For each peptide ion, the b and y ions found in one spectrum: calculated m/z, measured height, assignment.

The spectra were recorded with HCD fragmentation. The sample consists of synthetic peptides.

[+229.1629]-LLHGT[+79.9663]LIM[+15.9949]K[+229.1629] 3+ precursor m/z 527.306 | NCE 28
262.159 6 y2++
297.202 15 b3++
318.701 14 y3++
325.713 21 b4++
343.254 3 b1
375.243 6 y4++
376.276 28 y1
416.220 37 b5++
456.338 12 b2
472.762 22 b6++
523.311 100 y2
529.304 30 b7++
593.397 17 b3
602.822 6 b8++
636.395 31 y3
650.419 6 b4
749.479 7 y4

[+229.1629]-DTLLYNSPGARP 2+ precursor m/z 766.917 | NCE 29
116.071 7 y1
272.172 5 y2
343.209 2 y3
345.197 56 b1
400.230 3 y4
446.245 26 b2
497.283 27 y5
559.329 37 b3
584.315 13 y6
672.413 45 b4
698.358 17 y7
709.385 100 b11++
835.476 19 b5
861.421 33 y8
949.519 19 b6
974.505 20 y9
1036.551 24 b7
1087.589 11 y10
1188.637 24 y11
1190.625 2 b9
1261.663 3 b10

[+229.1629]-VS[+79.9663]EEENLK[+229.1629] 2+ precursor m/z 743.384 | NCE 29
329.239 100 b1
376.276 95 y1
489.360 39 y2
496.237 38 b2
603.403 56 y3
625.280 17 b3
732.445 59 y4
754.322 25 b4
861.488 56 y5
883.365 13 b5
990.531 77 y6
997.408 14 b6
1110.492 18 b7
1157.529 16 y7

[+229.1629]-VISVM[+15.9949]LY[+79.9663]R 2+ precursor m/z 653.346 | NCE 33
175.119 52 y1
329.239 100 b1
418.149 8 y2
442.323 52 b2
529.355 23 b3
531.233 8 y3
628.423 41 b4
678.268 6 y4
775.459 23 b5
777.336 6 y5
864.369 19 y6
977.453 29 y7
1131.572 13 b7

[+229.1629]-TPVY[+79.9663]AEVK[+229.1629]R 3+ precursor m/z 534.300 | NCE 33
175.119 63 y1
266.692 43 y2++
316.226 100 y3++
331.218 76 b1
380.748 3 y4++
416.266 4 y5++
527.339 16 b3
532.377 1 y2
537.781 5 y6++
631.445 1 y3
635.842 93 y8++
713.891 34 b8++
770.369 5 b4
841.406 5 b5
970.448 10 b6
1069.517 2 b7

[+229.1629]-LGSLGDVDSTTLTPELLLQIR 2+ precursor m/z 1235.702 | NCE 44
175.119 43 y1
288.203 10 y2
343.254 47 b1
400.276 41 b2
416.262 10 y3
487.308 64 b3
529.346 12 y4
600.392 21 b4
642.430 9 y5
657.413 16 b5
755.514 29 y6
772.440 100 b6
871.509 16 b7
884.556 3 y7
981.609 31 y8
986.536 48 b8
1073.568 13 b9
1082.657 7 y9
1174.615 9 b10
1195.741 5 y10
1275.663 9 b11
1296.789 6 y11
1388.747 3 b12
1397.836 5 y12
1484.868 25 y13
1489.795 3 b13
1599.895 4 y14
1698.964 8 y15
1813.991 1 y16
1871.012 2 y17

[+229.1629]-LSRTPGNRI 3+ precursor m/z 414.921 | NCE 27
278.664 33 y5++
293.697 67 b3++
344.221 33 b4++
459.267 33 y4
478.280 33 b7++
556.320 100 y5
657.368 17 y6

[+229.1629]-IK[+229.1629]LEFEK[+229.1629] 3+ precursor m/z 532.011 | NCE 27
343.254 10 b1
350.760 25 b2++
376.276 17 y1
407.302 27 b3++
471.823 100 b4++
505.318 13 y2
545.357 24 b5++
609.879 16 b6++
626.389 28 y6++
652.387 37 y3
781.429 8 y4
894.513 7 y5

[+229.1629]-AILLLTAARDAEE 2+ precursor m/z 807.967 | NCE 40
148.060 5 y1
301.207 100 b1
414.291 75 b2
527.375 64 b3
576.887 5 b9++
619.268 3 y5
634.400 11 b10++
640.460 57 b4
690.305 6 y6
734.440 7 b12++
753.544 24 b5
761.342 9 y7
854.591 13 b6
862.390 16 y8
925.628 3 b7
975.474 16 y9
996.665 4 b8
1088.558 18 y10
1201.642 17 y11
1314.726 13 y12

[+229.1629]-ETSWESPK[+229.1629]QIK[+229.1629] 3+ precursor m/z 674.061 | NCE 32
359.213 33 b1
376.276 73 y1
487.842 14 y4++
489.360 19 y2
536.368 62 y5++
547.292 29 b3
579.884 100 y6++
702.382 21 b8++
733.372 17 b4
737.445 26 y8++
766.411 35 b9++
780.961 40 y9++
822.953 47 b10++
831.485 61 y10++
862.414 44 b5
949.446 31 b6

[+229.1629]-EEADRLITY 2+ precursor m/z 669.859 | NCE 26
182.081 11 y1
283.129 46 y2
359.213 24 b1
415.714 45 b5++
472.256 17 b6++
488.255 32 b2
528.798 61 b7++
559.292 8 b3
579.322 89 b8++
665.398 100 y5
674.319 95 b4
780.425 7 y6
851.462 34 y7
980.505 31 y8
1056.589 12 b7